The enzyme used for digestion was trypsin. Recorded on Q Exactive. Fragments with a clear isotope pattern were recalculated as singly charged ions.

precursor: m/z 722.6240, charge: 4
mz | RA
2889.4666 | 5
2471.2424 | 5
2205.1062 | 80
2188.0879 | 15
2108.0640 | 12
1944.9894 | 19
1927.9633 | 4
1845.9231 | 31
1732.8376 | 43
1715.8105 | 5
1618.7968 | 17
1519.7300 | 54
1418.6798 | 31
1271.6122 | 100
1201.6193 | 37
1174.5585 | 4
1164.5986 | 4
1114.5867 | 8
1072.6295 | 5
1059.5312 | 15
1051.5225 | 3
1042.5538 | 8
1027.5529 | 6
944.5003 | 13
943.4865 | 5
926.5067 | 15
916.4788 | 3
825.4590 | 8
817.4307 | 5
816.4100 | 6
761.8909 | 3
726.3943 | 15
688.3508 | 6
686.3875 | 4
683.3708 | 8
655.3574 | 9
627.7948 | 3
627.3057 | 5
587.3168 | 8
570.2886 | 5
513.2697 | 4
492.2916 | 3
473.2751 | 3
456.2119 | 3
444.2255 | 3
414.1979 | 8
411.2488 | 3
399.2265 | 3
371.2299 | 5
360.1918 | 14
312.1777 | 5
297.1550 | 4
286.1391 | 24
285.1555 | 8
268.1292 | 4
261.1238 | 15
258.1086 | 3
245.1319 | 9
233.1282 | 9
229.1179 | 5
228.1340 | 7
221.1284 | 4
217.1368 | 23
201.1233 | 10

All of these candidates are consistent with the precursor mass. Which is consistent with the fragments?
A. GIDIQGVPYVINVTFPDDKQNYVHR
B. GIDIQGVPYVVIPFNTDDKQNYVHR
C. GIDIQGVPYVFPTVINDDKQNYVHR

Result: A, GIDIQGVPYVINVTFPDDKQNYVHR.

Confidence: 0.99
Fragment assignments: VT internal (201.1233) | IN internal (228.1340) | ID internal (229.1179) | PY-CO internal (233.1282) | PY internal (261.1238) | b3-H2O (268.1292) | QGV internal (285.1555) | b3 (286.1391) | y2 (312.1777) | VPY internal (360.1918) | a4 (371.2299) | b4 (399.2265) | y3 (411.2488) | DIQG internal (414.1979) | PDDK internal (456.2119) | PYVI internal (473.2751) | PYVIN internal (587.3168) | y10-H2O++ (627.3057) | y10-NH3++ (627.7948) | b7 (683.3708) | PYVINV internal (686.3875) | y5 (688.3508) | y6 (816.4100) | b9 (943.4865) | y7 (944.5003) | b10 (1042.5538) | y8 (1059.5312) | y9 (1174.5585) | y10 (1271.6122) | y11 (1418.6798) | y12 (1519.7300) | y13 (1618.7968) | y14-NH3 (1715.8105) | y14 (1732.8376) | y15 (1845.9231) | y16-NH3 (1927.9633) | y16 (1944.9894) | y17 (2108.0640) | y18-NH3 (2188.0879) | y18 (2205.1062) | y21-H2O (2471.2424)